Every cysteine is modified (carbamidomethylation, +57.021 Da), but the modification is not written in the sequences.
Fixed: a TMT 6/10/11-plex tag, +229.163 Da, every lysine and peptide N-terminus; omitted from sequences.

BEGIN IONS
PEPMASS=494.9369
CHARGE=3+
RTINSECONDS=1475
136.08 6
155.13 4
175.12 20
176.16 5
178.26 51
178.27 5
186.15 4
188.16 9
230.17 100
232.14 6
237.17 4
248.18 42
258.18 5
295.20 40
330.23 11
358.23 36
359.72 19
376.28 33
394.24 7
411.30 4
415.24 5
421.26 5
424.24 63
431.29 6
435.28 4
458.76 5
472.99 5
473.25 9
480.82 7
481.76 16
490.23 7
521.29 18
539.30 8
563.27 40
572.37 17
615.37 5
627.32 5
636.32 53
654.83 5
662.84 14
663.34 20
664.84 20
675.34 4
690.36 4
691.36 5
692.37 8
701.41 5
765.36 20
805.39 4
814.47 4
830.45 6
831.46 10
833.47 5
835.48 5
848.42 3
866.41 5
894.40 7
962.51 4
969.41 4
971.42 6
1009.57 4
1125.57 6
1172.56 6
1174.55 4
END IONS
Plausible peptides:
* QYN[+0.9840]EEGRK - 99%
Mods: deamidation on N3
Calculated monoisotopic mass: 1481.7880 Da
Share of listed intensity explained: 55%
Backbone bonds with an ion: 6 of 7
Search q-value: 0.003
Stretches of unproven order: G6-R7
Peaks accounted for: 230.17 tag ion, 424.24 y5++, 636.32 b3, 295.20 y3++, 358.23 b1, 376.28 y1, 765.36 b4, 359.72 y4++, 521.29 b2, 572.37 y3-NH3, 481.76 y6++, 330.23 a1, 473.25 y6-NH3++, 894.40 b5, 830.45 y5-NH3, 136.08 Imm-Y, 1125.57 y7, 701.41 y4-NH3, 258.18 y2-NH3++, 415.24 y5-H2O++, 866.41 a5, 962.51 y6

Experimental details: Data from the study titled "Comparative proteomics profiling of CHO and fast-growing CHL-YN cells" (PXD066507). Organism(s): Cricetulus griseus. Sample details: tmt channels: CHO-K1-IgG cells, CHL-YN-IgG cells, lung tissue (triplicates); fraction: 23. For digestion, trypsin was used. Instrument: Orbitrap Fusion Lumos, HCD.